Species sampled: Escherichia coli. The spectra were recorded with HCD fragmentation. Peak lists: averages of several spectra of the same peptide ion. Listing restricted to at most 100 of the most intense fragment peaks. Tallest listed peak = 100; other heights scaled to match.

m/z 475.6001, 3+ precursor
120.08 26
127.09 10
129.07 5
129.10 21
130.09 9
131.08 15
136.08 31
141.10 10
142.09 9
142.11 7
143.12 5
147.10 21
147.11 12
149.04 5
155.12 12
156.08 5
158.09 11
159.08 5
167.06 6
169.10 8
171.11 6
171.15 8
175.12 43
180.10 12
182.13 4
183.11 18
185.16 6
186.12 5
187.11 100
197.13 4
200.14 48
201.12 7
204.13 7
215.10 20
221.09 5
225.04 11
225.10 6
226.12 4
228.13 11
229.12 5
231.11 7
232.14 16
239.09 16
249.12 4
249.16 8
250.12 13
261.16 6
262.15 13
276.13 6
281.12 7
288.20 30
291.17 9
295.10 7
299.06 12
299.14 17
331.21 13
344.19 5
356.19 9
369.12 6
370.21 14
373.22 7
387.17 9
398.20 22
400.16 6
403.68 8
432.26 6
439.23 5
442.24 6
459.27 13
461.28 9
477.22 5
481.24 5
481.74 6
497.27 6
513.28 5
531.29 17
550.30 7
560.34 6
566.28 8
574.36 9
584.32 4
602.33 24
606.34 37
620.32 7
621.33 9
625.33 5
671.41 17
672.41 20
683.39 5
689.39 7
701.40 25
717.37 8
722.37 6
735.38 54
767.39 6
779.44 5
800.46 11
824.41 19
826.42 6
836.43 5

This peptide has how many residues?
It has 14 residues.

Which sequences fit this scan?
NIPSNVVVAGTPTR
How sure: 99%
Lower-ranked matches: nothing close

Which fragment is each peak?
y1-NH3 158.09, y1 175.12, a2 200.14, b2 228.13, internal-PSN-H2O 281.12, internal-PSN 299.14, y3-NH3 356.19, y3 373.22, internal-PSNV 398.20, internal-PSNVV 497.27, y5-H2O 513.28, y5 531.29, y6-H2O 584.32, y6 602.33, b6 625.33, y7-H2O 683.39, y7 701.40, y8 800.46

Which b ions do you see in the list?
b2 and b6.

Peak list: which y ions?
y1, y3, y5, y6, y7 and y8.

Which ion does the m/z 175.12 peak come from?
You are looking at y1 at m/z 175.12, which corresponds to the last residue (R), charge 1+.